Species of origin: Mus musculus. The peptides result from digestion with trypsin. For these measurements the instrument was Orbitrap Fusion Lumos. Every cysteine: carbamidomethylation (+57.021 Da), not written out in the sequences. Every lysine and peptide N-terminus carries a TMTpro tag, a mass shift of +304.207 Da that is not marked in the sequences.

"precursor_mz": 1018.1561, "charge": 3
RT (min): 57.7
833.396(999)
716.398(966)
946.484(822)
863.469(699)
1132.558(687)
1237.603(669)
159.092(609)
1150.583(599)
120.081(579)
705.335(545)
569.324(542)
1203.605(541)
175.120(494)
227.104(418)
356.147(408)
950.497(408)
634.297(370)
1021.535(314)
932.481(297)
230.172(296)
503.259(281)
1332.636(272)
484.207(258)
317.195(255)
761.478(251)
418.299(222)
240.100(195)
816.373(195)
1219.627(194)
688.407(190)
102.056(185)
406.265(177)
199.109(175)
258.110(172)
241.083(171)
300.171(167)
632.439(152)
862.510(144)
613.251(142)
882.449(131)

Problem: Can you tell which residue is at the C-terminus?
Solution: R, that is, arginine.

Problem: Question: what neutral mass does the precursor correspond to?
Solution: Neutral mass: 3051.446 Da; formula: (m/z − 1.00728) × 3.

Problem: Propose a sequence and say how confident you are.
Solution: TYFFSAESPEEQEAWIQAMGEAAR [high, 99%]

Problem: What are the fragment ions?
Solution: 175.12 is y1 +R; 317.20 is y3 +AA; 503.26 is y5 +GE; 634.30 is y6 +M; 705.34 is y7 +A; 833.40 is y8 +Q; 946.48 is y9 +I; 1132.56 is y10 +W; 1203.61 is y11 +A; 1332.64 is y12 +E; 406.27 is b1 +T; 569.32 is b2 +Y; 716.40 is b3 +F; 863.47 is b4 +F; 950.50 is b5 +S; 1021.54 is b6 +A; 1150.58 is b7 +E; 1237.60 is b8 +S; 300.17 is y3-NH3; 816.37 is y8-NH3; 932.48 is b5-H2O; 688.41 is a3; 199.11 is internal PE-CO; 227.10 is internal PE; 240.10 is internal EQ-H2O; 258.11 is internal EQ; 356.15 is internal PEE; 484.21 is internal PEEQ; 613.25 is internal PEEQE; 102.06 is Imm-E; 120.08 is Imm-F; 159.09 is Imm-W

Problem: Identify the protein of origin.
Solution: Pleckstrin homology domain-containing family A member 6 (Plekha6, Q7TQG1), residues 135 to 158.

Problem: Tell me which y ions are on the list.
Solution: y1, y3, y5, y6, y7, y8, y9, y10, y11 and y12.

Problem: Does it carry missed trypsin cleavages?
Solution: Zero.

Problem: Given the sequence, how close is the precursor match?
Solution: From the calculated m/z, 1018.1488, an error of +7.2 ppm follows.